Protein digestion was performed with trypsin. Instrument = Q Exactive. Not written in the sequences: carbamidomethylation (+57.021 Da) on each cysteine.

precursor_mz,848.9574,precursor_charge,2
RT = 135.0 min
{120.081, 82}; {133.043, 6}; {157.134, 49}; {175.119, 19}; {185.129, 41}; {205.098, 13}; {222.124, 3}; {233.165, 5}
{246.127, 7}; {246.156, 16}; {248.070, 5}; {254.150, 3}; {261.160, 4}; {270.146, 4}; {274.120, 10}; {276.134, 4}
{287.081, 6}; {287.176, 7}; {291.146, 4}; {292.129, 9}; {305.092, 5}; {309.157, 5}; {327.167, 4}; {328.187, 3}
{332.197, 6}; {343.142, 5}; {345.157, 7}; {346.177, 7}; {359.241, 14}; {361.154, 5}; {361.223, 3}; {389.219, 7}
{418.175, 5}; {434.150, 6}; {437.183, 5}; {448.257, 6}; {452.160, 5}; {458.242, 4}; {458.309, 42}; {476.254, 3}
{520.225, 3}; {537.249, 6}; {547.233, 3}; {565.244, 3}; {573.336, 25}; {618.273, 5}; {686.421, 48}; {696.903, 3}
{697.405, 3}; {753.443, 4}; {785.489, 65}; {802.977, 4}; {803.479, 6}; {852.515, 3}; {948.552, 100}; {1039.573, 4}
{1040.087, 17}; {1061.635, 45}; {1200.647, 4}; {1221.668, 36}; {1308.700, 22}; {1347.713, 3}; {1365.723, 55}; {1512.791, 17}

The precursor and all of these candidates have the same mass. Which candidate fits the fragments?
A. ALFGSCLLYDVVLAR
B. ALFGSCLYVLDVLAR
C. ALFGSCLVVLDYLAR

B. Counting the matched b and y ions gives 14 for A, 17 for B and 13 for C.

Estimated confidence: very high, 99%
Marked peaks:
ion	m/z
F immonium	120.081
C(cam) immonium	133.043
a2	157.134
y1	175.119
b2	185.129
int(FG)	205.098
int(LF-CO)	233.165
int(CL-CO)	246.127
y2	246.156
int(SC)	248.070
int(LF)	261.160
int(CL)	274.120
int(GSC-H2O)	287.081
int(FGS)	292.129
int(GSC)	305.092
int(VLD)	328.187
b3	332.197
int(SCL-H2O)	343.142
y3	359.241
int(SCL)	361.154
a4	361.223
b4	389.219
int(GSCL)	418.175
int(CLY)	437.183
a5	448.257
int(FGSC)	452.160
b5-H2O	458.242
y4	458.309
b5	476.254
y5	573.336
b6-H2O	618.273
y6	686.421
y7	785.489
y8	948.552
y9	1061.635
y10	1221.668
y11	1308.700
y12-H2O	1347.713
y12	1365.723
y13	1512.791